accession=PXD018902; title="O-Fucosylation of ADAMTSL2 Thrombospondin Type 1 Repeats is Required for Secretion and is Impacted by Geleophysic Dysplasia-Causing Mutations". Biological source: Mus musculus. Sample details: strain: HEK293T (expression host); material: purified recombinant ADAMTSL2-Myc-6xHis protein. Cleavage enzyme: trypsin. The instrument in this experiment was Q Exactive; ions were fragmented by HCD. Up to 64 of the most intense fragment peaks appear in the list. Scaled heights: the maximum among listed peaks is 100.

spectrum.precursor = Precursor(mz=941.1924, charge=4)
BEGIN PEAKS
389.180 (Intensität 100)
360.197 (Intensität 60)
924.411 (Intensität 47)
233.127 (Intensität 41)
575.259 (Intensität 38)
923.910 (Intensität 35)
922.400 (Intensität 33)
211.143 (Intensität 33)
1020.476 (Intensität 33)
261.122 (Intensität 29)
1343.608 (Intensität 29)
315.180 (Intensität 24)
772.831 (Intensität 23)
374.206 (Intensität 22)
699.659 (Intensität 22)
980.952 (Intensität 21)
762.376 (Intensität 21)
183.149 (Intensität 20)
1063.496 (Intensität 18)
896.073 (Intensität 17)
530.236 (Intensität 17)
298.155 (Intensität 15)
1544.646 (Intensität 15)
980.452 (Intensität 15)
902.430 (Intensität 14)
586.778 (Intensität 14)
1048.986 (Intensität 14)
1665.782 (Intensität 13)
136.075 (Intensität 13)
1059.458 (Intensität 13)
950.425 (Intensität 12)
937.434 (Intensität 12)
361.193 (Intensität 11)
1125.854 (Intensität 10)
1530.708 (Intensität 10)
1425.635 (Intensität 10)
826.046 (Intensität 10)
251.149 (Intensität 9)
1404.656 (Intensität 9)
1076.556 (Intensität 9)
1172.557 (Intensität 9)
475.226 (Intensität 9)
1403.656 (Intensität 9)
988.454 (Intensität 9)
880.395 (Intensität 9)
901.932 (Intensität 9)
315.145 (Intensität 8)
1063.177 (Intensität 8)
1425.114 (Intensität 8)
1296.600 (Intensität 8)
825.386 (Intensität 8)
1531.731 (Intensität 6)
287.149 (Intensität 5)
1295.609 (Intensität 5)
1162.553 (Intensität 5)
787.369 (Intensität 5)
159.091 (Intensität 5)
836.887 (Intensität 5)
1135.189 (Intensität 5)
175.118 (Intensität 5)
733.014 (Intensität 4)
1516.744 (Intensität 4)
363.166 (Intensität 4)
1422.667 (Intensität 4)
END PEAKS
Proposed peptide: [Delta:H(2)C(2)]-AYQWKPLYPDDYVHISSKPC[Carbamidomethyl]DLHC[Carbamidomethyl]STVDGQR
Probability: 0.90
Mods: an acetaldehyde adduct on the N-terminus, carbamidomethylation on C20 and carbamidomethylation on C24; Calculated mass: 3760.7403 Da; Mass error: +0.1 ppm; Cleavages seen: 22 of 30; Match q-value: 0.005; Source protein: ADAMTS-like protein 2 (Adamtsl2, Q7TSK7); Location: 129-159; Protein's organism: Mus musculus; Measured neutral mass: 3760.740 Da; Residues whose order the peaks leave open: A1-Y2, P6-L7, P9-D10, Y12-V13, P19-D21, S25-T26, G29-Q30
Fragment assignments: 136.08 [immonium Y], 159.09 [immonium W], 175.12 [y1], 183.15 [PL-28 internal], 211.14 [PL internal], 233.13 [a2], 251.15 [HI internal], 261.12 [b2], 287.15 [QW-28 internal], 315.15 [QW internal], 315.18 [WK internal], 360.20 [y3], 361.19 [a3], 374.21 [PLY internal], 389.18 [b3], 475.23 [y4], 530.24 [y9(2+)], 575.26 [b4], 586.78 [y10(2+)], 699.66 [y18(3+)], 762.38 [y7], 772.83 [y13(2+)], 825.39 [y21(3+)], 836.89 [y14(2+)], 880.40 [y15(2+)], 896.07 [y23(3+)], 901.93 [b14(2+)], 902.43 [b14(2+) isotope], 922.40 [y8], 923.91 [y16(2+)], 924.41 [y16(2+) isotope], 950.43 [y24(3+)], 980.45 [y17(2+)], 980.95 [y17(2+) isotope], 1020.48 [y26(3+)], 1048.99 [y18(2+)], 1059.46 [y9], 1063.18 [y27(3+)], 1063.50 [b26(3+)], 1076.56 [b8], 1172.56 [y10], 1295.61 [b21(2+)], 1343.61 [y23(2+)], 1403.66 [b11], 1404.66 [b11 isotope], 1425.11 [y24(2+)], 1544.65 [y13], 1665.78 [b13]